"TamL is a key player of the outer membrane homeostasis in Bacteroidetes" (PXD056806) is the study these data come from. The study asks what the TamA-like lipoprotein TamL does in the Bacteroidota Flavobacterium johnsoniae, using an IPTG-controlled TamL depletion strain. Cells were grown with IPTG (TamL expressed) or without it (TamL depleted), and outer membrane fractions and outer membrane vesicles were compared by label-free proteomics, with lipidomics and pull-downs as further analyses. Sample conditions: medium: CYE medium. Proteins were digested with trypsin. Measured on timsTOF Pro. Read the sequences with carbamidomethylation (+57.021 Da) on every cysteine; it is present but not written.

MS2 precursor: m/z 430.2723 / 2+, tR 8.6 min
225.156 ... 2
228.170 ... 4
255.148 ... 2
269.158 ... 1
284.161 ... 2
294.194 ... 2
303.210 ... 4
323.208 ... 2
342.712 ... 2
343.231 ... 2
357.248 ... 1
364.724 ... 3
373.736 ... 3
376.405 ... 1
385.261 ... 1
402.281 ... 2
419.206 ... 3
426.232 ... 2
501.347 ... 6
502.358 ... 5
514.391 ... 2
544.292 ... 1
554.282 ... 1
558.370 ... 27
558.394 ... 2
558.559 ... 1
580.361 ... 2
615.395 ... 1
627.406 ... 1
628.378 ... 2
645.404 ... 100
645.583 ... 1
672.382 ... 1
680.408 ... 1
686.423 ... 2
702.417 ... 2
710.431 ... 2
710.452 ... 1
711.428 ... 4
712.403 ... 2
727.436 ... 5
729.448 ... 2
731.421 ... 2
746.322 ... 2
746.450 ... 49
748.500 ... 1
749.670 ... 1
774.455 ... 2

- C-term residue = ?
  R, arginine.

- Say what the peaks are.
  internal VK: 228.170
b(3)-H2O: 284.161
y(2): 303.210
y(6) 2+: 323.208
y(7)-H2O 2+: 364.724
y(7) 2+: 373.736
y(3)-NH3: 385.261
y(3): 402.281
y(4): 501.347
y(5): 558.370
y(6)-NH3: 628.378
y(6): 645.404
y(7): 746.450

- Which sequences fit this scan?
  1) ITSGVVKR [99%]